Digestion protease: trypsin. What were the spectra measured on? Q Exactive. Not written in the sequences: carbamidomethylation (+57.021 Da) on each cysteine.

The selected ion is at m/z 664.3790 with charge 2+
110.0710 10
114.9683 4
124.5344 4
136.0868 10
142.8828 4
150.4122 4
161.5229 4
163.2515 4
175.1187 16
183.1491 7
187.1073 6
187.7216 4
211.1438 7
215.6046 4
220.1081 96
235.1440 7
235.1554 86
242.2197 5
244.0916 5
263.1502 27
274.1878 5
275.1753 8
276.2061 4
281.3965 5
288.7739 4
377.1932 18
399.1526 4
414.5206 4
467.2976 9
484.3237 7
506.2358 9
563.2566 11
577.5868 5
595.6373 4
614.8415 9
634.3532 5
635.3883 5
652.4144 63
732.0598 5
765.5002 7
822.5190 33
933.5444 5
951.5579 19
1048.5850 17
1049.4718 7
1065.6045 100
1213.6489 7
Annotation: y1 +R = 175.1187, y2 +V = 274.1878, y4 +PI = 484.3237, y6 +PA = 652.4144, y7 +L = 765.5002, y8 +G = 822.5190, y9 +E = 951.5579, y10 +N = 1065.6045, b2 +[Delta:H(2)C(2)]-VH = 263.1502, b3 +N = 377.1932, b4 +E = 506.2358, b5 +G = 563.2566, y4-17 = 467.2976, y6-17 = 635.3883, y9-18 = 933.5444, y10-17 = 1048.5850, a2 = 235.1554, internal-LP-28 = 183.1491, internal-LP = 211.1438, internal-NE = 244.0916, imm. H = 110.0710
Ranked matches:
* [Delta:H(2)C(2)]-VHNEGLPAPIVR 0.85
PTMs: an acetaldehyde adduct on the N-terminus
Calculated monoisotopic mass: 1326.7408 Da
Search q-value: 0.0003
Stretches of unproven order: V1-H2, P7-A8, P9-I10